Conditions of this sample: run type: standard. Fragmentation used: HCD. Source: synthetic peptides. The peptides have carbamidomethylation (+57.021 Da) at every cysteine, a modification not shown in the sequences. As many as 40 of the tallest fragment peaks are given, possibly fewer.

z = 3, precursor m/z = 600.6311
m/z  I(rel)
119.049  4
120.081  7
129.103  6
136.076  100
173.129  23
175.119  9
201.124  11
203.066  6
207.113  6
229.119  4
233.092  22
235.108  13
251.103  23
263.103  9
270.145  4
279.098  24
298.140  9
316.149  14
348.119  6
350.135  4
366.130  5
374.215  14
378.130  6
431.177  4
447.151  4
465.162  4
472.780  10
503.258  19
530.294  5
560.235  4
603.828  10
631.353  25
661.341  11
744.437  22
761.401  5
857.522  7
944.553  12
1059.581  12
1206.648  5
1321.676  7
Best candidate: YDSLDFDSLLKEAQR
Certainty: near certain
Formula: C79H122N20O28 | Calculated mass: 1798.8737 Da | Bonds covered: 12 of 14
Peak identities: 136.08 [Y immonium] | 631.35 [y5] | 279.10 [b2] | 251.10 [a2] | 173.13 [int SL-CO] | 744.44 [y6] | 503.26 [y4] | 374.22 [y3] | 316.15 [int DSL] | 235.11 [int DF-CO] | 944.55 [y8] | 1059.58 [y9] | 661.34 [y11++] | 201.12 [int SL] | 472.78 [y8++] | 603.83 [y10++] | 263.10 [int DF] | 175.12 [y1] | 298.14 [int DSL-H2O] | 857.52 [y7] | 120.08 [F immonium] | 1321.68 [y11] | 203.07 [int DS] | 378.13 [int DFD] | 348.12 [b3-H2O] | 530.29 [y9++] | 366.13 [b3] | 1206.65 [y10] | 761.40 [y13++] | 431.18 [int DSLD] | 465.16 [int DFDS] | 350.14 [int FDS] | 229.12 [int LD]